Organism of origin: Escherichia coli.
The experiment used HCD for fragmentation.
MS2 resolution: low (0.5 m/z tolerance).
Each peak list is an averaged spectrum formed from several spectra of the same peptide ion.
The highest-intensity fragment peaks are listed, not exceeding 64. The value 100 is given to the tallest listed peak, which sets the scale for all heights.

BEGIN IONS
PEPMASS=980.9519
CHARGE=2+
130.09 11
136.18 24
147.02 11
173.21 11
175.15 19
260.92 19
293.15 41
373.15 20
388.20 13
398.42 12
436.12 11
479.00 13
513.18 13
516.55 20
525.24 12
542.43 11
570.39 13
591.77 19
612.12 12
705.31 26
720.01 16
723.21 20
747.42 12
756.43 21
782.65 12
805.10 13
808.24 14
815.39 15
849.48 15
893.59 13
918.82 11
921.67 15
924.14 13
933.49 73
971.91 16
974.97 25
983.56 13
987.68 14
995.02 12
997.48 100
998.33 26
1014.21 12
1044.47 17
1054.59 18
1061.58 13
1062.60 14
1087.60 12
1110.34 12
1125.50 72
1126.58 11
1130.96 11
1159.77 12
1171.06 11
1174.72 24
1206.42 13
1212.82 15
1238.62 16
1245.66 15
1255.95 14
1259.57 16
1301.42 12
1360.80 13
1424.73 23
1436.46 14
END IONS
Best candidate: YEMLDAIQPQMATM(+15.99)FR, 50% or YEMLDAIQPQM(+15.99)ATMFR, 45%
Too few site-determining ions to place the modification firmly.
Taxon: Escherichia coli
Peak annotations (first sequence): 175.15 = y1 | 293.15 = b2 | 570.39 = y4 | 705.31 = b6-H2O | 723.21 = b6 | 971.91 = precursor-H2O++ | 997.48 = y8 | 998.33 = y8 isotope | 1044.47 = b9-NH3 | 1061.58 = b9 | 1125.50 = y9 | 1126.58 = y9 isotope | 1238.62 = y10 | 1424.73 = y12